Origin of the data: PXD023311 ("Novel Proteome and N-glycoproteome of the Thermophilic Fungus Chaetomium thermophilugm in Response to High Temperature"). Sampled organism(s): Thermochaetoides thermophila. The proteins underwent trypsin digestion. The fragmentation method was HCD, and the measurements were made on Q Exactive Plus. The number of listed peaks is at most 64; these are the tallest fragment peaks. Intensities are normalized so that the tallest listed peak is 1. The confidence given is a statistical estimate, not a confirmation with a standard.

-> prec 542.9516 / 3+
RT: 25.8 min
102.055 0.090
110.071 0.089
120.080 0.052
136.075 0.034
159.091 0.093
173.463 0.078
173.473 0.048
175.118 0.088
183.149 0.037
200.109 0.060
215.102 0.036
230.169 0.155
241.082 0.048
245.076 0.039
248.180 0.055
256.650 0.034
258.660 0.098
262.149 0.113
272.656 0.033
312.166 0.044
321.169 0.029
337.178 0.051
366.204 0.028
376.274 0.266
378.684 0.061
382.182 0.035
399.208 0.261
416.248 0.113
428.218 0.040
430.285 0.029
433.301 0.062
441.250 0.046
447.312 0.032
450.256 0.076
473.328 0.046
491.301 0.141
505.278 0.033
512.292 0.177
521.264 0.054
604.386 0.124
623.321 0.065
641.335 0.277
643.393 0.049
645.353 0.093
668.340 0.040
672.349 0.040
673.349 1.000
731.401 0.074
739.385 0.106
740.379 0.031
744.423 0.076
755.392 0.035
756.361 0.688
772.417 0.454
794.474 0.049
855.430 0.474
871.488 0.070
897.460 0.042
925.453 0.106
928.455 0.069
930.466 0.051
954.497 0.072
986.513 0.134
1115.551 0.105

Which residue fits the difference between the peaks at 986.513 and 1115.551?
It works out to 129.038, which fits glutamate (E) (residue mass 129.043).

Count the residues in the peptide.
11 residues long.

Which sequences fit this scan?
1. [TMT6plex]-WQEVVDEIHSR, 0.99

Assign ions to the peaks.
175.118: y1 +R
262.149: y2 +S
399.208: y3 +H
200.109: y3 2+
512.292: y4 +I
256.650: y4 2+
641.335: y5 +E
321.169: y5 2+
756.361: y6 +D
378.684: y6 2+
855.430: y7 +V
428.218: y7 2+
954.497: y8 +V
416.248: b1 +[TMT6plex]-W
673.349: b3 +QE
772.417: b4 +V
871.488: b5 +V
986.513: b6 +D
1115.551: b7 +E
382.182: y3-NH3
623.321: y5-H2O
312.166: y5-H2O 2+
755.392: b4-NH3
645.353: a3
744.423: a4
215.102: int(VD)
245.076: int(DE)
102.055: imm E
110.071: imm H
159.091: imm W
230.169: whole tag

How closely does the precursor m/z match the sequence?
From the calculated m/z, 542.9528, an error of -2.1 ppm follows.

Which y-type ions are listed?
y1, y2, y3, y4, y5, y6, y7 and y8.

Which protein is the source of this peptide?
alpha-1,3-glucan synthase (CTHT_0020670, G0S3E0, Chaetomium thermophilum), residues 161 to 171.

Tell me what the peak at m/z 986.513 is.
The peak at m/z 986.513 is assigned to b6, which represents the first 6 residues (WQEVVD), charge 1+.